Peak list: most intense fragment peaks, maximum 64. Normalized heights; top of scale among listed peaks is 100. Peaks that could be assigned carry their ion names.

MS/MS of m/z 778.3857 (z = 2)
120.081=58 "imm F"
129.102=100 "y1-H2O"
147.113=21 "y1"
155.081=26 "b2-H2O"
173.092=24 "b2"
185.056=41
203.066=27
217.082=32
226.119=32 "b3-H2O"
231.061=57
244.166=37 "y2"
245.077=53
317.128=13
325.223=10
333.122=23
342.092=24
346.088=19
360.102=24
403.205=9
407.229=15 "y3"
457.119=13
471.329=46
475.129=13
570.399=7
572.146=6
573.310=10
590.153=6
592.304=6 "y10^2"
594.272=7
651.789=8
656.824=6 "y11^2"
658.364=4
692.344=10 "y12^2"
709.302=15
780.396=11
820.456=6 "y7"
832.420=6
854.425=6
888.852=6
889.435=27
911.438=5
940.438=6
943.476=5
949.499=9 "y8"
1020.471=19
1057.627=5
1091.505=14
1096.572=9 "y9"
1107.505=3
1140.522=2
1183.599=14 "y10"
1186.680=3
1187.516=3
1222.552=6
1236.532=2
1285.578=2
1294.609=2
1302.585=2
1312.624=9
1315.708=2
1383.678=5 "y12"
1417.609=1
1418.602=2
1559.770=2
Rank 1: ATAESFEDGLKYPK
Estimated confidence: 0.99
Modified residues: none; Elemental formula: C70H106N16O24; Explained intensity: 38%; Cleavages seen: 9 of 13; Source protein: Nuclear receptor corepressor 1 (Ncor1, Q60974); Taxon: Mus musculus
Probably mixed in: M(ox)GQMAMGGAMGINNR, 2+, precursor 777.84. Ions: 333.122: b3 | 403.205: y3 | 573.310: y5 | 889.435: y9 | 1020.471: y10 | 1091.505: y11 | 1222.552: y12

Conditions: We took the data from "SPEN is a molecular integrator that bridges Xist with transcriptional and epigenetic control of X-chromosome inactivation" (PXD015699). The sample originates from Mus musculus. The sample: material: nuclear extract; extract: GFP-trap immunoprecipitate. Protease: trypsin. Which instrument and fragmentation? Q Exactive HF-X and HCD.